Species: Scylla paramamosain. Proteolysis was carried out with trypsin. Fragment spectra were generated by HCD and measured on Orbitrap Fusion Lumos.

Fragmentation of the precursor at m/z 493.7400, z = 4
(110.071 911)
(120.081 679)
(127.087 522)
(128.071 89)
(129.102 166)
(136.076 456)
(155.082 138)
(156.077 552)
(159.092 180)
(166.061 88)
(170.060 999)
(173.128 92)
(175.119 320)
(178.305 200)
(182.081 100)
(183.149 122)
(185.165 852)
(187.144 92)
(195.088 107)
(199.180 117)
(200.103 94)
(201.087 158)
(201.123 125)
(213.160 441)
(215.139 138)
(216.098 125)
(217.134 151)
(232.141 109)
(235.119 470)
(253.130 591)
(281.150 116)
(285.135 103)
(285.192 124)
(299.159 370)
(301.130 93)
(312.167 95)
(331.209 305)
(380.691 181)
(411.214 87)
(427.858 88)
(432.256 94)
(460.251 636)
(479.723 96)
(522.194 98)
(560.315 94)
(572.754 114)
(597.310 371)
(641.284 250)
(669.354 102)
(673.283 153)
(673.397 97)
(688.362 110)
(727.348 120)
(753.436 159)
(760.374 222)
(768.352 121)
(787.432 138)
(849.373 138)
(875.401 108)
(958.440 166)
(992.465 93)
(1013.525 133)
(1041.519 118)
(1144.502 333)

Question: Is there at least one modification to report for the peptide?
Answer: Yes. On the peptide: oxidation on M10.

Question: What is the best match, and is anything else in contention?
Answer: VLLGPFHGEM[Oxidation]DYHEVGR - 98%

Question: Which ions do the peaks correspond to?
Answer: 175.119 -> y1 +R | 232.141 -> y2 +G | 331.209 -> y3 +V | 460.251 -> y4 +E | 597.310 -> y5 +H | 299.159 -> y5++ | 760.374 -> y6 +Y | 380.691 -> y6++ | 875.401 -> y7 +D | 673.283 -> y11++ | 213.160 -> b2 +VL | 958.440 -> y8-CH4SO | 1144.502 -> y10-CH4SO | 641.284 -> y11-CH4SO++ | 185.165 -> a2 | 127.087 -> internal GP-CO | 155.082 -> internal GP | 195.088 -> internal HG | 285.135 -> internal FH | 301.130 -> internal YH | 110.071 -> Imm-H | 120.081 -> Imm-F | 136.076 -> Imm-Y

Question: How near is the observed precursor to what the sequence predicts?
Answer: m/z calculated: 493.7400. Resulting error: 0.0 ppm.

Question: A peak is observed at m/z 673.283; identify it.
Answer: At m/z 673.283: y11++, corresponding to the last 11 residues (HGEMDYHEVGR), charge 2+.

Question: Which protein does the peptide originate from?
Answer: Anion exchange protein (O3P69_008263, A0AAW0T0P0), residues 794 to 810.